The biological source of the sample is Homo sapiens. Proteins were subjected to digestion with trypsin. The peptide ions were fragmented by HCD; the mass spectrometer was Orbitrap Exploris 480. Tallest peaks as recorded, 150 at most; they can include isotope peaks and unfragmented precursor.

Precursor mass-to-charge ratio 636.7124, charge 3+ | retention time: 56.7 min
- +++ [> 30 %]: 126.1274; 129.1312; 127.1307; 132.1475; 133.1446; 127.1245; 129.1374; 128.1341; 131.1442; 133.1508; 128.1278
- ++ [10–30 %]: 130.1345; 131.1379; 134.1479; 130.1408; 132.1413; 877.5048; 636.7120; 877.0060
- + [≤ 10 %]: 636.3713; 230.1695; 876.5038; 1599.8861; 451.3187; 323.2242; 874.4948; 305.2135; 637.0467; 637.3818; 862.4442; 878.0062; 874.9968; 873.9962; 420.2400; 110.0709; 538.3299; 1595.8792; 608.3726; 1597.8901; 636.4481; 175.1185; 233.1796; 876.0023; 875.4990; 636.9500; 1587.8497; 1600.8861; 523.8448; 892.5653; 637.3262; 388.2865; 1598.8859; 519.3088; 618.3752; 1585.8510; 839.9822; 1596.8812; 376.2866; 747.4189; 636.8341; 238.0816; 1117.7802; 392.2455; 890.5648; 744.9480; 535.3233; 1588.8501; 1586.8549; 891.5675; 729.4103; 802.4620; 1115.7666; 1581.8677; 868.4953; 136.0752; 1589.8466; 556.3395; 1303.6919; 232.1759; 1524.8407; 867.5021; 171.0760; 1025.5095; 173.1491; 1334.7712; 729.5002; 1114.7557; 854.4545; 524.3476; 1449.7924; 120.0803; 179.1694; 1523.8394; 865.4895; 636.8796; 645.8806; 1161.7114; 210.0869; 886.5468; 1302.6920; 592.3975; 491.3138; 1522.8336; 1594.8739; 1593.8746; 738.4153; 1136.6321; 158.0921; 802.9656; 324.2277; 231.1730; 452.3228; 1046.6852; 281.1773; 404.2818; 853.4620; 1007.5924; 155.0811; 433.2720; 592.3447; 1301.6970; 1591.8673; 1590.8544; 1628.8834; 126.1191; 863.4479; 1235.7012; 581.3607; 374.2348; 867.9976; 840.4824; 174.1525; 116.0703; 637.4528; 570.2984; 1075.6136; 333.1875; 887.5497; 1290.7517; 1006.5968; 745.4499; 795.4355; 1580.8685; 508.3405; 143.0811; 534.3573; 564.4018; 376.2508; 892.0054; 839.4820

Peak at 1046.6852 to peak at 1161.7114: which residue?
gap=115.0262; residue=aspartate (D); residue mass=115.0269

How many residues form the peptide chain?
It contains 8 residues.

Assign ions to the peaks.
126.12 (reporter ion) | 126.13 (reporter ion) | 127.12 (reporter ion) | 127.13 (reporter ion) | 128.13 (reporter ion) | 128.13 (reporter ion) | 129.13 (reporter ion) | 129.14 (reporter ion) | 130.13 (reporter ion) | 130.14 (reporter ion) | 131.14 (reporter ion) | 131.14 (reporter ion) | 132.14 (reporter ion) | 132.15 (reporter ion) | 133.14 (reporter ion) | 133.15 (reporter ion) | 134.15 (reporter ion) | 136.08 (imm Y) | 305.21 (whole tag) | 392.25 (a1) | 420.24 (b1) | 451.32 (y1) | 452.32 (y1 13C) | 491.31 (a2) | 519.31 (b2) | 523.84 (y3++) | 524.35 (y3++ 13C) | 581.36 (y4++) | 618.38 (b3) | 636.71 (precursor+++) | 645.88 (y5++) | 729.41 (b7++) | 744.95 (y7++) | 745.45 (y7++ 13C) | 747.42 (b4) | 862.44 (b5) | 863.45 (b5 13C) | 1025.51 (b6) | 1046.69 (y3) | 1161.71 (y4) | 1290.75 (y5)

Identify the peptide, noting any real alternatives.
1) [TMTpro]-DVVEDYK[TMTpro]K[TMTpro], 99%

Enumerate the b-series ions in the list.
b1, b2, b3, b4, b5, b6 and b7.

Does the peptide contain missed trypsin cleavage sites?
The peptide has 1, after K7.